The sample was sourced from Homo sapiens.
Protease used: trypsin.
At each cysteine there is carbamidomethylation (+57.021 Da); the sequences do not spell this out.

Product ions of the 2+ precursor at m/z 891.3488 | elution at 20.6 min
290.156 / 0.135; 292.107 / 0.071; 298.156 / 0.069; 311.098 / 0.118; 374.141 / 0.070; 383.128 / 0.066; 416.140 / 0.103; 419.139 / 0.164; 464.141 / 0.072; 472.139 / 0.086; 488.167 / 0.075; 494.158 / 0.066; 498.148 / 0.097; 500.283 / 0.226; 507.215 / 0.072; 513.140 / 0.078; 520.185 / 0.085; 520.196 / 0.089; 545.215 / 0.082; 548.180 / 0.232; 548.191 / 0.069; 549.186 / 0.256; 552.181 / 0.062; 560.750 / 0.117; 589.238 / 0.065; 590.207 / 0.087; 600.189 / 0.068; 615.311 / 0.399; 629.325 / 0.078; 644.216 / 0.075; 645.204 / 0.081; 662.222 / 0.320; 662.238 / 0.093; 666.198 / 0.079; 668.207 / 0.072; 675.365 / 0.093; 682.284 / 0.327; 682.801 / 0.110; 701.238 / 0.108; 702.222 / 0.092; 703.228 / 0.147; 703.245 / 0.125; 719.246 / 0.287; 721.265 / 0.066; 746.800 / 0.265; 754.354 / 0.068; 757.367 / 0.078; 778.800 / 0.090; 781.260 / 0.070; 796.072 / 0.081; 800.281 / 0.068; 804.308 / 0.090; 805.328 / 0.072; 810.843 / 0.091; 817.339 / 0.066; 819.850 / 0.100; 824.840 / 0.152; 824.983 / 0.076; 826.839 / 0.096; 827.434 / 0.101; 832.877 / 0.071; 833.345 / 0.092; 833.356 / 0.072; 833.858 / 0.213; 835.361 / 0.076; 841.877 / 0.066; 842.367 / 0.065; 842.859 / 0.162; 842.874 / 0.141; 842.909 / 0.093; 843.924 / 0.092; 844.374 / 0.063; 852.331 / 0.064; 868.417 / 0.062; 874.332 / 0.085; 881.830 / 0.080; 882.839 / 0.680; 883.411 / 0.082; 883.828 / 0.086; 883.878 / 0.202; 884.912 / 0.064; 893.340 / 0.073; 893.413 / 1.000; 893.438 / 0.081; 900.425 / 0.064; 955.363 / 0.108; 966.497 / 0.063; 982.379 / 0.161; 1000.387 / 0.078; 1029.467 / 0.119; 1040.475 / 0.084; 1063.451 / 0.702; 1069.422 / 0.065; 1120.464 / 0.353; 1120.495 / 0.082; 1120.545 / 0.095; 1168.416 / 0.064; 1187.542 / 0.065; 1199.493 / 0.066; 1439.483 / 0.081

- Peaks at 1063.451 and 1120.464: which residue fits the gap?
  The match is glycine (G): gap 57.013, residue mass 57.021.

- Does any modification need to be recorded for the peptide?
  Yes, it bears phosphorylation on S11.

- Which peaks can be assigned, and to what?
  615.311 y5, 1063.451 y9, 1120.464 y10 +G, 682.284 y12 2+ +EN, 746.800 y13 2+ +E, 804.308 y14 2+ +D, 419.139 b4, 548.180 b5 +E, 662.222 b6 +N, 719.246 b7 +G, 1000.387 b10 +PPS, 868.417 y8-H3PO4, 644.216 b6-H2O, 645.204 b6-NH3, 701.238 b7-H2O, 702.222 b7-NH3, 982.379 b10-H2O, 1069.422 b11-H3PO4, 520.185 a5, 842.367 precursor-H3PO4 2+, 882.839 precursor-NH3 2+

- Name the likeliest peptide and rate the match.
  1) SSDEENGPPSS[Phospho]PDLDR, probability 0.90
2) SSDEENGPPS[Phospho]SPDLDR, probability 0.05
These differ only in where the modification sits.

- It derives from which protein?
  Proline-rich AKT1 substrate 1 (AKT1S1, Q96B36), residues 202 to 217.

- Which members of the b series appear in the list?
  b4, b5, b6, b7 and b10.

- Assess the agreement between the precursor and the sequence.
  Theory gives m/z 891.3467; the error is then +2.3 ppm.

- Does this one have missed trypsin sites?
  Missed sites: 0.